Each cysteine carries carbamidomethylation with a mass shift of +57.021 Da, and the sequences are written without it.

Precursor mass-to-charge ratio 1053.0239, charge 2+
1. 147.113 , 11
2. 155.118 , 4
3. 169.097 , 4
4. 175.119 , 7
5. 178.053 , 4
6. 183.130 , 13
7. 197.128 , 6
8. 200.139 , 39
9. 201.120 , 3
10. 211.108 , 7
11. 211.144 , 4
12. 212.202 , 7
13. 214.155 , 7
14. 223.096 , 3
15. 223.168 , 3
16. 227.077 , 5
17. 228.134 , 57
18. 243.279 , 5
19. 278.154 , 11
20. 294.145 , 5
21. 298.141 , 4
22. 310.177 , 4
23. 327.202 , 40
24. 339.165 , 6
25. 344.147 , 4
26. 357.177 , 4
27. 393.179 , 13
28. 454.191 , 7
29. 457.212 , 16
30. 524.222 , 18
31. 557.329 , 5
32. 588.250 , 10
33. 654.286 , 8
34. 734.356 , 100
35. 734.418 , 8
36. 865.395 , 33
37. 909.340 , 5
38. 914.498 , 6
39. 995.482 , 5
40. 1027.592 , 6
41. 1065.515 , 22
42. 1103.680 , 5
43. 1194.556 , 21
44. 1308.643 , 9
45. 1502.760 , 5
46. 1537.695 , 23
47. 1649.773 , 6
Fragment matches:
- 147.113: y1 +K
- 278.154: y2 +M
- 393.179: y3 +D
- 524.222: y4 +M
- 734.356: y6 +PI
- 865.395: y7 +M
- 1065.515: y9 +SL
- 1194.556: y10 +E
- 1537.695: y13 +DDI
- 228.134: b2 +NL
- 327.202: b3 +V
- 211.108: b2-NH3
- 310.177: b3-NH3
- 200.139: a2
- 211.144: int PI
- 344.147: int IDD
- 357.177: int QID
- 457.212: int PIMD
- 588.250: int PIMDM
Best match: NLVQIDDIESLMPIMDMK, 99%
Mods: none; Molecular formula: C90H153N21O30S3; Calculated mass: 2104.0254 Da; Precursor mass error: +3.7 ppm; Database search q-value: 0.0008; Measured neutral mass: 2104.033 Da; Stretches of unproven order: N1-L2, Q4-I5, D6-I8, S10-L11, P13-I14

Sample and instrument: The study examines the role of acylamino acid-releasing enzymes (AARE), proteases acting on oxidized proteins, in plant ageing in the moss Physcomitrella and in Arabidopsis. Proteomics here covers immunoprecipitations of Citrine-tagged PpAARE isoforms from Physcomitrella protonema to identify the tagged protein and its interaction partners, including other AARE isoforms. Recorded for this sample: organism: Physcomitrella patens. The proteins had been digested by trypsin. MS/MS acquired on Q Exactive.